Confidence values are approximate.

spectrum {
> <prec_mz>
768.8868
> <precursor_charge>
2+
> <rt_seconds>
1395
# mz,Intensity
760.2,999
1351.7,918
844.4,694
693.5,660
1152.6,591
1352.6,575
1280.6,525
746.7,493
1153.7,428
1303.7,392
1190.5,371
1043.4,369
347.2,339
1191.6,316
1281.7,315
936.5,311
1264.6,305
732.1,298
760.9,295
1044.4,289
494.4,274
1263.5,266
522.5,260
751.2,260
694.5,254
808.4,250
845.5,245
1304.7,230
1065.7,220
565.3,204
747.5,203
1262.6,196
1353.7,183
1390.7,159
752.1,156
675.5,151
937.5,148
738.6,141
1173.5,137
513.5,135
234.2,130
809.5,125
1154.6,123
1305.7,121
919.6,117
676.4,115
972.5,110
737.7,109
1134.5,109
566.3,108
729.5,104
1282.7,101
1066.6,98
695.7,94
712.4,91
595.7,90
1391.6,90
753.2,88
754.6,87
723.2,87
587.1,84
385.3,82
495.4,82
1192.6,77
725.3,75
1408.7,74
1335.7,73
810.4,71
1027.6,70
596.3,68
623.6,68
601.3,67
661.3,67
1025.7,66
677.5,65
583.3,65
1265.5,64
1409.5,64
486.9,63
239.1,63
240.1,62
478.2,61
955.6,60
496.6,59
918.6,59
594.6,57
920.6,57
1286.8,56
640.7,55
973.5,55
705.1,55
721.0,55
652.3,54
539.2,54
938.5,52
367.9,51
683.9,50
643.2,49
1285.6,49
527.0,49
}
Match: [Carbamidomethyl]-KAQSEQDQAFLSK (about even) / K[Carbamidomethyl]AQSEQDQAFLSK (less likely)
Localization is not certain.
Precursor neutral mass: 1535.759 Da
Peak identities, taking the likeliest candidate: 234.2 is y2+, 347.2 is y3+, 494.4 is y4+, 565.3 is y5+, 693.5 is y6+, 808.4 is y7+, 936.5 is y8+, 1065.7 is y9+, 1152.6 is y10+, 1280.6 is y11+, 1351.7 is y12+, 385.3 is b3+, 601.3 is b5+, 729.5 is b6+, 844.4 is b7+, 972.5 is b8+, 1043.4 is b9+, 522.5 is b9++, 1190.5 is b10+, 1303.7 is b11+, 1390.7 is b12+, 918.6 is y8-H2O+, 1134.5 is y10-H2O+, 1262.6 is y11-H2O+, 239.1 is b2-H2O+, 583.3 is b5-H2O+, 712.4 is b6-NH3+, 1173.5 is b10-NH3+, 1285.6 is b11-H2O+, 760.2 is p-H2O++, 495.4 is y4+ 13C, 694.5 is y6+ 13C, 809.5 is y7+ 13C, 845.5 is b7+ 13C, 937.5 is y8+ 13C, 973.5 is b8+ 13C, 1044.4 is b9+ 13C, 1066.6 is y9+ 13C, 1153.7 is y10+ 13C, 1191.6 is b10+ 13C, 1281.7 is y11+ 13C, 1304.7 is b11+ 13C, 1352.6 is y12+ 13C, 1391.6 is b12+ 13C

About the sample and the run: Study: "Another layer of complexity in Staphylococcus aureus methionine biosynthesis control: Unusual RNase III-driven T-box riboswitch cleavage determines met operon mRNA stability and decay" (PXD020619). The origin of the sample is Staphylococcus aureus subsp. aureus str. Newman. The sample: strain: Newman; material: cells; medium: chemically defined medium without methionine; treatment: methionine addition after methionine deprivation; dose: 10 mM methionine; time: 240 min after methionine addition; method: Orbitrap Elite, label-free. The protease here was trypsin. Which fragmentation method? CID. Fragment m/z values are accurate only to about 0.5.